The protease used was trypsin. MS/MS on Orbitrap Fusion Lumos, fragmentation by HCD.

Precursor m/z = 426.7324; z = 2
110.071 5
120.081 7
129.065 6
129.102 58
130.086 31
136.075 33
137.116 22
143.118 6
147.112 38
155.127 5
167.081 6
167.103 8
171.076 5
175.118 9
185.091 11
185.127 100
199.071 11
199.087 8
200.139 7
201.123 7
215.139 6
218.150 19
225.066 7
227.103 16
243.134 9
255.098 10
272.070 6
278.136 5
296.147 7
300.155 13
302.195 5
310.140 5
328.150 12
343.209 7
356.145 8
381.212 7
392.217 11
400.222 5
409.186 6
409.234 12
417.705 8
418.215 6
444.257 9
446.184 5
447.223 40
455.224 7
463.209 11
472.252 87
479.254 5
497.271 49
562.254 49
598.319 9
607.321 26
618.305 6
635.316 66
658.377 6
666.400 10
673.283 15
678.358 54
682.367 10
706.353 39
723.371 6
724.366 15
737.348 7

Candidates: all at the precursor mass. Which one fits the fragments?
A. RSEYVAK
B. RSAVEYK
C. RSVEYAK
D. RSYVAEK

Best fit: C
Totals of matched b and y ions: 4 for A, 2 for B, 7 for C and 2 for D.

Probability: 98%
Peak annotations: y1-H2O = 129.102, y1-NH3 = 130.086, Imm-Y = 136.075, y1 = 147.112, y2-H2O = 200.139, y2-NH3 = 201.123, y2 = 218.150, b3 = 343.209, y3 = 381.212, prec-NH3++ = 418.215, a4 = 444.257, b4-NH3 = 455.224, b4 = 472.252, a5 = 607.321, b5 = 635.316, a6 = 678.358, b6 = 706.353